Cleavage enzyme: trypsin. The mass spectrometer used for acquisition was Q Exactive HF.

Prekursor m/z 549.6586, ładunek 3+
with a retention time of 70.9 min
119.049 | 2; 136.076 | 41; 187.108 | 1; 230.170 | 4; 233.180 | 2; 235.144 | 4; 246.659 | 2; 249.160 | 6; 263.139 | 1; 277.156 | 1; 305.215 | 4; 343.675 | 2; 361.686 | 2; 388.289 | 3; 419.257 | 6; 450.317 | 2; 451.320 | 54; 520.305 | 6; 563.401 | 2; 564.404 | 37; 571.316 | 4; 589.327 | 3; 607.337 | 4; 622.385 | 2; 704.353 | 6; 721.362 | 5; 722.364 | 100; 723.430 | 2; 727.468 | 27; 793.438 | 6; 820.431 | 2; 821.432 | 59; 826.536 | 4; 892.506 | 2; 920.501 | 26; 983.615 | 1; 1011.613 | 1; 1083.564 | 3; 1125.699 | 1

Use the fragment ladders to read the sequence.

The neutral mass is 1645.954 Da for the 3+ precursor at m/z 549.6586.

y ladder, starting at 19.018 for water plus a proton, read from the C-terminus:
y1 451.320: +432.302 = K(+304.21)
y2 564.404: +113.084 = L/I
y3 727.468: +163.064 = Y
y4 826.536: +99.068 = V
Interval from the last y ion to the full peptide (MH+): 820.43 = unidentified residues

Reading from the N-terminal end, the b series starts at a proton (1.007):
b1 419.257: +418.250 = N with the terminal +304.21
b2 520.305: +101.048 = T
b3 607.337: +87.032 = S
b4 722.364: +115.027 = D
b5 821.432: +99.068 = V
b6 920.501: +99.069 = V
b7 1083.564: +163.063 = Y
Last b ion to MH+ minus water: 545.39 = perhaps K(+304.21) + L/I (order unknown)

matched_peptide = (+304.21)-NTSDVVYLK(+304.21); calculated_mass = 1645.954 Da. Telling L from I takes more than these masses.

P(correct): 0.99
Interpreted peaks:
| m/z | ion |
|---|---|
| 451.320 | y1 |
| 564.404 | y2 |
| 727.468 | y3 |
| 826.536 | y4 |
| 419.257 | b1 |
| 520.305 | b2 |
| 607.337 | b3 |
| 722.364 | b4 |
| 821.432 | b5 |
| 920.501 | b6 |
| 1083.564 | b7 |
| 589.327 | b3-H2O |
| 704.353 | b4-H2O |
| 793.438 | a5 |
| 892.506 | a6 |
| 235.144 | internal VY-CO |
| 249.160 | internal YL-CO |
| 263.139 | internal VY |
| 277.156 | internal YL |
| 136.076 | Y immonium |
| 305.215 | whole tag |